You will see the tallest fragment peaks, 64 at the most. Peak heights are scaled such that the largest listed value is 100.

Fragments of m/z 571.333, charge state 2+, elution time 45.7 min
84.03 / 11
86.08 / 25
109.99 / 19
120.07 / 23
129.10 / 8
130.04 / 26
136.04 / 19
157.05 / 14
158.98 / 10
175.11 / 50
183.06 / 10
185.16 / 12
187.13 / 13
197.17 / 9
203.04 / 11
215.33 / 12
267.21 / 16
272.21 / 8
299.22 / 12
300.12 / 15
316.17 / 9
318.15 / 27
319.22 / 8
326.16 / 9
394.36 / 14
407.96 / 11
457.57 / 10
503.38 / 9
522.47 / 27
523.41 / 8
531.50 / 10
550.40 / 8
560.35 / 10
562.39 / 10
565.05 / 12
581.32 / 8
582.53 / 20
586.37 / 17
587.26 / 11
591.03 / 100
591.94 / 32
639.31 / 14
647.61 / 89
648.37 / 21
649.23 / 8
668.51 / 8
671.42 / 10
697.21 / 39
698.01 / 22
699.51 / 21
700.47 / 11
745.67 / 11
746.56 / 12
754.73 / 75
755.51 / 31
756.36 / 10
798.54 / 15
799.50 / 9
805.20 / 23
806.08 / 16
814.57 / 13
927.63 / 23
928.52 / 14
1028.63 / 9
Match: ITEVLQSVPR (near certain)
Chemical formula: C50H88N14O16; Calculated mass: 1140.6503 Da; Cleavages seen: 7 of 9; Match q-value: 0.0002; Species: Toxoplasma gondii; Precursor neutral mass: 1140.651 Da; Stretches of unproven order: Q6-V8
Annotated peaks: 175.11 = y1 | 927.63 = y8 | 699.51 = y6 | 586.37 = y5 | 798.54 = y7 | 928.52 = y8 iso1 | 187.13 = a2 | 215.33 = b2 | 700.47 = y6 iso1 | 562.39 = prec-H2O^2+ | 316.17 = a3 | 326.16 = b3-H2O | 1028.63 = y9 | 799.50 = y7 iso1 | 197.17 = b2-H2O | 272.21 = y2

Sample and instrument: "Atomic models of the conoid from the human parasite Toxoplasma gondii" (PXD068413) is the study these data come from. The sample originates from Toxoplasma gondii. Enzyme used for proteolysis: trypsin. MS instrument: Orbitrap Eclipse. Low-resolution MS/MS; allow 0.5 m/z on fragment masses.